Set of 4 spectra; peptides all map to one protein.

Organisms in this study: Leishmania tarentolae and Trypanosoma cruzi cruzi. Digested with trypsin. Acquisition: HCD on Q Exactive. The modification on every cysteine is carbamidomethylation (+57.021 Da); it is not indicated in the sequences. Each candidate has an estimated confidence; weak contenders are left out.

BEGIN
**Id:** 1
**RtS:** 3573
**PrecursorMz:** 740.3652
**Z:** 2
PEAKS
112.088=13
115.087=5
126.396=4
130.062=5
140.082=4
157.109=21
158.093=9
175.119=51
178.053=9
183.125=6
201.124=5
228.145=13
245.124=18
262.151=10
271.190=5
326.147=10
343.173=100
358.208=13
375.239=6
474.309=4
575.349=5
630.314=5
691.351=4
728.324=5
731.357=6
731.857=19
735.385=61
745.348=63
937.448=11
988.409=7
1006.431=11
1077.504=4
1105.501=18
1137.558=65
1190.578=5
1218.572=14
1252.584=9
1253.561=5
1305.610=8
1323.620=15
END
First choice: RADSLSDCTVISR
Est. probability: 0.99
Assigned peaks:
175.119  y1
262.151  y2
375.239  y3
474.309  y4
575.349  y5
735.385  y6
937.448  y8
1137.558  y10
1252.584  y11
1323.620  y12
228.145  b2
343.173  b3
630.314  b6
745.348  b7
1006.431  b9
1105.501  b10
1218.572  b11
1305.610  b12
157.109  y1-H2O
158.093  y1-NH3
245.124  y2-NH3
358.208  y3-NH3
326.147  b3-NH3
728.324  b7-NH3
988.409  b9-H2O
1077.504  a10
1190.578  a11
731.357  p-H2O(2+)
731.857  p-NH3(2+)
201.124  int. SL
112.088  immonium R-NH3

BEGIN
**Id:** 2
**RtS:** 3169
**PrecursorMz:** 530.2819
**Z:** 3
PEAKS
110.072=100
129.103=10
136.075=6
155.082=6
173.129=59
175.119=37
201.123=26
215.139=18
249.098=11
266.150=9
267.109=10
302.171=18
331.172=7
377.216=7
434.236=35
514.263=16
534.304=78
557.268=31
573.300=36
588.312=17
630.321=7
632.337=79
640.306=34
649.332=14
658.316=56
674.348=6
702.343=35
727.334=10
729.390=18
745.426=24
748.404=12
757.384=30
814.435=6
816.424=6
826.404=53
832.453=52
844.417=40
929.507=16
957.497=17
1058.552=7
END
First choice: SRSPETVSITPGTTR
Est. probability: 0.99
Assigned peaks:
175.119  y1
377.216  y3
434.236  y4
266.150  y5(2+)
632.337  y6
745.426  y7
832.453  y8
331.172  b3
557.268  b5
658.316  b6
757.384  b7
844.417  b8
957.497  b9
1058.552  b10
514.263  y5-NH3
814.435  y8-H2O
640.306  b6-H2O
826.404  b8-H2O
630.321  a6
729.390  a7
816.424  a8
929.507  a9
155.082  int. PG
173.129  int. TV-CO
201.123  int. TV
215.139  int. IT
302.171  int. SIT
Further peaks fit a co-eluting peptide: RTVTDEHVDPYVR, charge 3, m/z 529.60; its peaks: y4 534.304, b5 573.300, y5 649.332, b6 702.343, y6 748.404

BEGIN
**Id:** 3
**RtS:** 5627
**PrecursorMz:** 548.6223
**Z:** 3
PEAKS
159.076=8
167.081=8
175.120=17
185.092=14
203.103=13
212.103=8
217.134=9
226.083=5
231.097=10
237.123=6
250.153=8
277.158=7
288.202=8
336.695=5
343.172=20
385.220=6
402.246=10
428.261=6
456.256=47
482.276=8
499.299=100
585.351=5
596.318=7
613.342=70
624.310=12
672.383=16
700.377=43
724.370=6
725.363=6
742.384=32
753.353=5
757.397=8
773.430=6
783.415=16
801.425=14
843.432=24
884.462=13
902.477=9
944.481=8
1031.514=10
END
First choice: DARLPFTTENPNLR
Est. probability: 0.99
Assigned peaks:
175.120  y1
288.202  y2
402.246  y3
499.299  y4
250.153  y4(2+)
613.342  y5
742.384  y6
843.432  y7
944.481  y8
343.172  b3
456.256  b4
277.158  b5(2+)
700.377  b6
801.425  b7
902.477  b8
1031.514  b9
385.220  y3-NH3
482.276  y4-NH3
596.318  y5-NH3
724.370  y6-H2O
725.363  y6-NH3
783.415  b7-H2O
884.462  b8-H2O
159.076  a2
428.261  a4
672.383  a6
773.430  a7
185.092  int. TT-H2O
203.103  int. TT
212.103  int. NP
231.097  int. TE

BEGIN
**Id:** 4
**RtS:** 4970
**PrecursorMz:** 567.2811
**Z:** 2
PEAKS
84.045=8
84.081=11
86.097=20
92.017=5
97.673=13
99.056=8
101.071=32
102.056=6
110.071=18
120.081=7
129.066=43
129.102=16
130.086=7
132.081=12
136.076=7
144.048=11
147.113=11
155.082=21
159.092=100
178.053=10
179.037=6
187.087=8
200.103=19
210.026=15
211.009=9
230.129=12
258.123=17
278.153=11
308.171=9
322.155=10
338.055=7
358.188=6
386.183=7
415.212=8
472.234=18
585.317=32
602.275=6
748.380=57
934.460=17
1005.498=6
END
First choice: GAAWYLGHMK
Est. probability: 0.99
Assigned peaks:
147.113  y1
278.153  y2
415.212  y3
472.234  y4
585.317  y5
748.380  y6
934.460  y7
1005.498  y8
129.066  b2
200.103  b3
386.183  b4
129.102  y1-H2O
130.086  y1-NH3
101.071  a2
358.188  a4
230.129  int. AW-CO
258.123  int. AW
308.171  int. LGH
84.081  immonium K-NH3
86.097  immonium L/I
110.071  immonium H
136.076  immonium Y
159.092  immonium W

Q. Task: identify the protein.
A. G domain-containing protein (LtaPh_3551800, A0A640KTU8, Leishmania tarentolae).

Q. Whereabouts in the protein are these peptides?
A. GAAWYLGHMK (50-59), DARLPFTTENPNLR (80-93), SRSPETVSITPGTTR (199-213), RADSLSDCTVISR (427-439).

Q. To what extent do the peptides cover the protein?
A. The peptides include 52 of the 464 residues of the protein (11%).